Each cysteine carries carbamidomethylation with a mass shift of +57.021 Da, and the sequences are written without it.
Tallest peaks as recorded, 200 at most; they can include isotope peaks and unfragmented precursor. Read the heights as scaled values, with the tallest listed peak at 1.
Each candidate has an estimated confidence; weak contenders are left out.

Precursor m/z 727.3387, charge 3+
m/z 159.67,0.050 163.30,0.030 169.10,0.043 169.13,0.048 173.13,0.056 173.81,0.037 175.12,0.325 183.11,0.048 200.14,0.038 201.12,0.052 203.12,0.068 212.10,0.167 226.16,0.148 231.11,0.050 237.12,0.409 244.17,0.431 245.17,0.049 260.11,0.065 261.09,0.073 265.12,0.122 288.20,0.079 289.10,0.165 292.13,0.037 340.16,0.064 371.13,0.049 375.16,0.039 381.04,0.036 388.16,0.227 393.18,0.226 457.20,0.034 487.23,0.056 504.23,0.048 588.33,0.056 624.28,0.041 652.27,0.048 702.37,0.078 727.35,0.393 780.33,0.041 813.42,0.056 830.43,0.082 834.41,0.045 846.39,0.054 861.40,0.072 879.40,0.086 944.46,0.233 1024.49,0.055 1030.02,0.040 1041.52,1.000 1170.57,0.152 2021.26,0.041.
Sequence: TYQVCQVMEPNQNNWLR
P(correct): 99%
Modified residues: only the fixed ones
Chemical formula: C93H142N28O29S2
Error: +0.2 ppm
Share of listed intensity explained: 70%
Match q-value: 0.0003
Protein match: Ephrin type-A receptor 7 (EPHA7, Q15375)
Location: 70-86
Protein's organism: Homo sapiens
Observed mass: 2178.994 Da
Fragment assignments: 175.12 y1, 288.20 y2, 588.33 y4, 702.37 y5, 830.43 y6, 944.46 y7, 1041.52 y8, 1170.57 y9, 265.12 b2, 393.18 b3, 652.27 b5, 780.33 b6, 879.40 b7, 813.42 y6-NH3, 1024.49 y8-NH3, 375.16 b3-H2O, 861.40 b7-H2O, 237.12 a2, 624.28 a5, 203.12 int(VM-CO), 212.10 int(PN), 231.11 int(VM), 260.11 int(VC), 261.09 int(ME), 289.10 int(CQ), 292.13 int(YQ), 340.16 int(PNQ), 388.16 int(QVC), 487.23 int(VCQV)

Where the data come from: Organism: Homo sapiens. CSF 50 ul, RapigestSF denaturation, DTT reduction, IAM alkylation, overnight trypsin digestion, desalting; nanoLC (EASY-nLC 1000) Q Exactive Plus, 120 min gradient, DDA HCD. Conditions of this sample: material: cerebrospinal fluid. The digesting enzyme was trypsin. Peaks come from MaxQuant's processed lists, in which most multiply charged fragments are given as 1+.